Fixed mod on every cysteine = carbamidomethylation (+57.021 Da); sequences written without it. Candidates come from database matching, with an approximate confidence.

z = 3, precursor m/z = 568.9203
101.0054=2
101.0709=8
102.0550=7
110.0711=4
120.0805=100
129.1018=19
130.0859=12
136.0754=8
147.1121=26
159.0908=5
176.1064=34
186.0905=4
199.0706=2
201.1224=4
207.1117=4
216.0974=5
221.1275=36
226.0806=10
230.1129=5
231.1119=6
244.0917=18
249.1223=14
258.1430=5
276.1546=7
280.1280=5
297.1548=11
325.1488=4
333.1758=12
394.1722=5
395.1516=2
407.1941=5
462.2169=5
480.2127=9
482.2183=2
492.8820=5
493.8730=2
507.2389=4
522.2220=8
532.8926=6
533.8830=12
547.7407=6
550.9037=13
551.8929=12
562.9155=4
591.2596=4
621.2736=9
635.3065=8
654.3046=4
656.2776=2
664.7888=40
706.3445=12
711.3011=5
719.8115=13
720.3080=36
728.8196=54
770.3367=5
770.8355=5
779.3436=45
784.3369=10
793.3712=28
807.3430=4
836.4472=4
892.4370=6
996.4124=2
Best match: FTQSFMRSEEEGEK
Match confidence: almost certain, 99%
Formula: C72H109N19O27S
Calculated mass: 1703.7461 Da
Precursor error: -4.1 ppm
Organism: Homo sapiens
Peaks accounted for: {"y1": 147.1121, "y2": 276.1546, "y3": 333.1758, "y4": 462.2169, "y5": 591.2596, "y6": 720.3080, "y8^2+": 482.2183, "y9^2+": 547.7407, "y10^2+": 621.2736, "y11^2+": 664.7888, "y12^2+": 728.8196, "y13^2+": 779.3436, "b2": 249.1223, "y1-18": 129.1018, "y1-17": 130.0859, "y2-18": 258.1430, "y11-17^2+": 656.2776, "y12-18^2+": 719.8115, "y13-18^2+": 770.3367, "b2-18": 231.1119, "a2": 221.1275, "precursor-18^3+": 562.9155, "internal-QS": 216.0974, "internal-TQ": 230.1129, "immonium Q": 101.0709, "immonium E": 102.0550, "immonium F": 120.0805, "y13-18^2+ M+1": 770.8355}

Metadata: Derived from Homo sapiens. The sample: material: colorectal tissue, microdissected cells (FFPE); clinical group: adenoma. Digested with trypsin. Dissociation method: HCD.